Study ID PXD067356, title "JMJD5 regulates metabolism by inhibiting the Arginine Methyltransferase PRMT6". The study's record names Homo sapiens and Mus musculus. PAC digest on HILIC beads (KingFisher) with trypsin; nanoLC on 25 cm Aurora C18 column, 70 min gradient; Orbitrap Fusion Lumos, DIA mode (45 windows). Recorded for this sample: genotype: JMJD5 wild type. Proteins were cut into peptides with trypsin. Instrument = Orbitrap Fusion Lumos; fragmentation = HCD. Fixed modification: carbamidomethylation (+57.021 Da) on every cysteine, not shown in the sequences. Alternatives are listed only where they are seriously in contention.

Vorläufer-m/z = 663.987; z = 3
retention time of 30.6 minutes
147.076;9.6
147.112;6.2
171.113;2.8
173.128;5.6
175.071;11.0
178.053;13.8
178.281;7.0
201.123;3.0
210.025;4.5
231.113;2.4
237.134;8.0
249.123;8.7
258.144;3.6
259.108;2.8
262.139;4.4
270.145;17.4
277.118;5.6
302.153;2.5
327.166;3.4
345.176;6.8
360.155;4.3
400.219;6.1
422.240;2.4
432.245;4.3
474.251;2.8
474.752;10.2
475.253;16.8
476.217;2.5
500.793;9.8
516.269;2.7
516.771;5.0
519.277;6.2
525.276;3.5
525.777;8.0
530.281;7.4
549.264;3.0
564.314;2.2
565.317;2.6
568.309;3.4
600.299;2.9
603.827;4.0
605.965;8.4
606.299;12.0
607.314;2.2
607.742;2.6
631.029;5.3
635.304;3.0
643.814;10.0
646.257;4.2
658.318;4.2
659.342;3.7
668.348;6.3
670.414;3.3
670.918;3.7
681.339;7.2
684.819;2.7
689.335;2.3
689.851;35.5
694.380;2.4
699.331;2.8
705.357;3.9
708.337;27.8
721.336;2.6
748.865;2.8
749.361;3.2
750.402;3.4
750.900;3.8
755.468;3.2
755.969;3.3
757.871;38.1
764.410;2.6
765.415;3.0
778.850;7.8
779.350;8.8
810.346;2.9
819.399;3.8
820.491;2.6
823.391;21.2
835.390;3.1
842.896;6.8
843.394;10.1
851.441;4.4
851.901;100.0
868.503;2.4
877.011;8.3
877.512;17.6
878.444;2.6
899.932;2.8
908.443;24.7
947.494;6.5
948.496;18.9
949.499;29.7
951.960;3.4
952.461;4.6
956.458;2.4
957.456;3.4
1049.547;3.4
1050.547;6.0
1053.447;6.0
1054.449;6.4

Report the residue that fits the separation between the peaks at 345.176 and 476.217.
A gap of 131.041 fits methionine (M), residue mass 131.040.

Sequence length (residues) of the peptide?
Its length is 18 residues.

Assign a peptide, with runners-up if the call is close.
{"SSLGMVESSRHNWSGLDK": "99%"}

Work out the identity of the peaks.
851.90 y15^2 | 757.87 y13^2 | 708.34 y12^2 | 908.44 y16^2 | 823.39 y14^2 | 270.15 b3-H2O | 606.30 y16^3+i | 175.07 b2 | 843.39 y15-NH3^2 | 643.81 y11^2 | 147.08 a2 | 605.97 y16^3 | 842.90 y15-H2O^2 | 345.18 b4 | 147.11 y1 | 519.28 y5 | 173.13 internal SL-CO | 952.46 y17^2+i | 262.14 y2 | 432.25 y4 | 705.36 y6 | 819.40 y7 | 258.14 internal SLG | 327.17 b4-H2O | 951.96 y17^2 | 749.36 y13-NH3^2 | 201.12 internal SL | 635.30 y11-NH3^2 | 600.30 y10^2 | 748.87 y13-H2O^2 | 899.93 y16-NH3^2 | 171.11 internal LG | 699.33 y12-H2O^2 | 476.22 b5 | 302.15 internal LGM | 956.46 y8